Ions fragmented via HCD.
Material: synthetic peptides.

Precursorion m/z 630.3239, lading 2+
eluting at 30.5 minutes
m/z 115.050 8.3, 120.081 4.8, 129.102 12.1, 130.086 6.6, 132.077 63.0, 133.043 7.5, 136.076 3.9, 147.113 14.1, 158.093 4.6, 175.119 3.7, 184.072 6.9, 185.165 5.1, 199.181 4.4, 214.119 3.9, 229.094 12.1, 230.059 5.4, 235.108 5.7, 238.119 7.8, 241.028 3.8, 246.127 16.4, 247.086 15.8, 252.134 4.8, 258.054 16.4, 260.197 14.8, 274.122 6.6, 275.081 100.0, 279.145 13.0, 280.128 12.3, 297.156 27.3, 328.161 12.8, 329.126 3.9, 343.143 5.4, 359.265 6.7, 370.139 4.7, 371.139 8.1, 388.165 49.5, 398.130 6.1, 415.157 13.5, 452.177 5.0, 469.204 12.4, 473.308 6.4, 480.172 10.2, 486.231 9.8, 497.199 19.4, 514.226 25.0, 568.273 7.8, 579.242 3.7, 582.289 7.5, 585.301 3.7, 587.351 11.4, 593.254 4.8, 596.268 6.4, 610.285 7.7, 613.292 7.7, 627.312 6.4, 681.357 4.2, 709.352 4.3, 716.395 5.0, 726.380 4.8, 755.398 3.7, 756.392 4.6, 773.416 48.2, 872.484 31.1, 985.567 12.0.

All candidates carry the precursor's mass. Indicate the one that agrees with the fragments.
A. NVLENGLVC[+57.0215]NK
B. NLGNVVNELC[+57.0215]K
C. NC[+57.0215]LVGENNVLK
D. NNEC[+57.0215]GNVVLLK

Which one? C, NC[+57.0215]LVGENNVLK. Looking at matched b and y ions, we get 3 for A, 1 for B, 11 for C and 3 for D.

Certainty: 99%
Fragment matches:
147.113	y1
260.197	y2
359.265	y3
473.308	y4
587.351	y5
716.395	y6
773.416	y7
872.484	y8
985.567	y9
275.081	b2
388.165	b3
129.102	y1-H2O
130.086	y1-NH3
755.398	y7-H2O
756.392	y7-NH3
258.054	b2-NH3
371.139	b3-NH3
247.086	a2
214.119	int. NV
229.094	int. NN
246.127	int. C[+57.0215]L-CO
274.122	int. C[+57.0215]L
328.161	int. NNV
415.157	int. GENN
133.043	C(cam) immonium